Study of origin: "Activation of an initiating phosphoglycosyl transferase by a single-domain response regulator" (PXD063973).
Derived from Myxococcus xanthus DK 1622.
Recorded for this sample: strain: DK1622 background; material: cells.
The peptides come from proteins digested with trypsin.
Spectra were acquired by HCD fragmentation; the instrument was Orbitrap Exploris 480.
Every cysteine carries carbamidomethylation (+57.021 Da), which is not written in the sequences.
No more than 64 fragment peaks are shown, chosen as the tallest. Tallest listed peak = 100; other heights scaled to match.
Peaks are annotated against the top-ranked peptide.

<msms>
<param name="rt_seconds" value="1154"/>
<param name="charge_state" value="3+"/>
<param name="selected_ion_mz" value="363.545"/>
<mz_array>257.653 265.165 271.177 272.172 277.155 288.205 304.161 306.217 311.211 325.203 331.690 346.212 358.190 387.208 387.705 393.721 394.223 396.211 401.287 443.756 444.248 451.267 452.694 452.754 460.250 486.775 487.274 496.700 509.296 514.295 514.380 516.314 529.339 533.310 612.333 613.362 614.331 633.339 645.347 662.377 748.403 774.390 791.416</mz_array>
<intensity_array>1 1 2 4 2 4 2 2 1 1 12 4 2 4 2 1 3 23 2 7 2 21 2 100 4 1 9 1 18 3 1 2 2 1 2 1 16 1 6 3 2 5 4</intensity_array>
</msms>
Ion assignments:
272.172,y2
662.377,y5
331.690,y5^2
791.416,y6
396.211,y6^2
452.754,y7^2
509.296,y8^2
645.347,y5-NH3
774.390,y6-NH3
387.208,y6-H2O^2
Assignment: ALIESFRPR
Certainty: confident, 99%
Also possible: none found
Modified residues: none; Theoretical neutral mass: 1087.6138 Da; Matched intensity: 62%; Bond coverage: 5 of 8; Source protein: Elongation factor G-binding protein C-terminal treble-clef zinc-finger domain-containing protein (MXAN_2271, Q1DA31); Position in protein: 32-40; Organism: Myxococcus xanthus; Precursor neutral mass: 1087.613 Da; Residues the ladder does not order: S5-R7, P8-R9